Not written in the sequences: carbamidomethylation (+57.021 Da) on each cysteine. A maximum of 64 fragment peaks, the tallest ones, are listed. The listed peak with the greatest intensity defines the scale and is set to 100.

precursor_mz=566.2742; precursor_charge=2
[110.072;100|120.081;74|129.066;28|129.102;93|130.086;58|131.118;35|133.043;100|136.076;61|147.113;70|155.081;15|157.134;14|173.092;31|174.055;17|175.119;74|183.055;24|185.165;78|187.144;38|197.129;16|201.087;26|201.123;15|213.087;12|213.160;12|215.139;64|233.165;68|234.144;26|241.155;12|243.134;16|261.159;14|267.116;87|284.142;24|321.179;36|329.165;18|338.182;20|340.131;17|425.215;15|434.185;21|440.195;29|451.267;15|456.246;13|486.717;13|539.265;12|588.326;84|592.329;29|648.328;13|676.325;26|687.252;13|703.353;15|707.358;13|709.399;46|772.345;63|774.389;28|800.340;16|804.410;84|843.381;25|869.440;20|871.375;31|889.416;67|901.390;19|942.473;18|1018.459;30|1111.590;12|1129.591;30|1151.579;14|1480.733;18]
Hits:
1. LEDADHLYR: 0.99
Formula: C49H74N14O17 | Calculated mass: 1130.5356 Da | Mass error: -1.6 ppm | Neutral mass: 1130.534 Da | Stretches of unproven order: none
Annotated peaks: 110.072 imm. H, 588.326 y4, 175.119 y1, 889.416 y7, 215.139 a2, 136.076 imm. Y, 1018.459 y8, 774.389 y6, 338.182 y2, 243.134 b2, 451.267 y3, 703.353 y5

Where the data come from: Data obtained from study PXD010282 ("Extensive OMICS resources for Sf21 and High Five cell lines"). Species in the dataset: Spodoptera frugiperda and Trichoplusia ni. The proteins were cleaved with trypsin. Peaks come from MaxQuant's processed lists, in which most multiply charged fragments are given as 1+.